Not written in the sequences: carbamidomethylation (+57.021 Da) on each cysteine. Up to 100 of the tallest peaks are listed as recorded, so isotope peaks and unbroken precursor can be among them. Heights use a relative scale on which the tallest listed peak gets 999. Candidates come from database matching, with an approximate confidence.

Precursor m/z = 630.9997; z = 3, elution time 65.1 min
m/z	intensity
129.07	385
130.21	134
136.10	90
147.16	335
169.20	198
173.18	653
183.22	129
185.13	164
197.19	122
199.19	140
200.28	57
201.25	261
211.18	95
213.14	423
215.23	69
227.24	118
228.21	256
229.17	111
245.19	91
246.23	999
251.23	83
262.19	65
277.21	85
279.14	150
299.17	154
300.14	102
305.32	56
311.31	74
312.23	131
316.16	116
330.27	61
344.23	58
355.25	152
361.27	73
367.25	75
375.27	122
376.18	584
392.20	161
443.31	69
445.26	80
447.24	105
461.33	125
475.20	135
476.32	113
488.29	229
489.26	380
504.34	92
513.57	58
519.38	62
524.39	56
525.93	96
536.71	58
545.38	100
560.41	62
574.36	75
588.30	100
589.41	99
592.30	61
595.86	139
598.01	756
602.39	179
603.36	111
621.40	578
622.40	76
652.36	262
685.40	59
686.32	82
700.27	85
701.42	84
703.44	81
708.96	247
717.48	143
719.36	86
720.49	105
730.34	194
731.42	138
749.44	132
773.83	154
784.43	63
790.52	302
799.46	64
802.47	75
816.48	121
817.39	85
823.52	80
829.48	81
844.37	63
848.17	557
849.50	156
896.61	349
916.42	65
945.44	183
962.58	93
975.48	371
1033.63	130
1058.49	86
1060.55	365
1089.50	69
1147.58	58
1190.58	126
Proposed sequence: VPDYLITNPEKPYDVK
Probability: 0.99
Modifications: none | Matched intensity: 47% | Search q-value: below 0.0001 | Protein match: Tail-associated protein (SPN3US_0124, G5DEL7) | Protein positions: 211-226 | Residues whose order the peaks leave open: P9-E10
Peak identities: 147.16 -> y1 | 246.23 -> y2 | 361.27 -> y3 | 524.39 -> y4 | 621.40 -> y5 | 311.31 -> y5^2 | 749.44 -> y6 | 375.27 -> y6^2 | 975.48 -> y8 | 488.29 -> y8^2 | 1089.50 -> y9 | 545.38 -> y9^2 | 1190.58 -> y10 | 595.86 -> y10^2 | 652.36 -> y11^2 | 708.96 -> y12^2 | 790.52 -> y13^2 | 848.17 -> y14^2 | 896.61 -> y15^2 | 598.01 -> y15^3 | 197.19 -> b2 | 312.23 -> b3 | 475.20 -> b4 | 588.30 -> b5 | 802.47 -> b7 | 916.42 -> b8 | 823.52 -> b14^2 | 129.07 -> y1-H2O | 228.21 -> y2-H2O | 344.23 -> y3-NH3 | 784.43 -> b7-H2O | 169.20 -> a2 | 136.10 -> Imm-Y | 622.40 -> y5 M+1

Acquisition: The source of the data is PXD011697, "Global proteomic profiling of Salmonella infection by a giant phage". Material from Salmonella phage SPN3US was analysed. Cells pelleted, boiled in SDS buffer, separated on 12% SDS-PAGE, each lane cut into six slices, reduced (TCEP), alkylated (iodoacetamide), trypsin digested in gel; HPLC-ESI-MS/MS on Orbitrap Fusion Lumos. The sample: material: cells; medium: M9CA medium with glucose. Peptides were produced with trypsin as the protease. Instrument | Orbitrap Fusion Lumos. Fragments were measured at unit resolution, so match them within 0.5 m/z.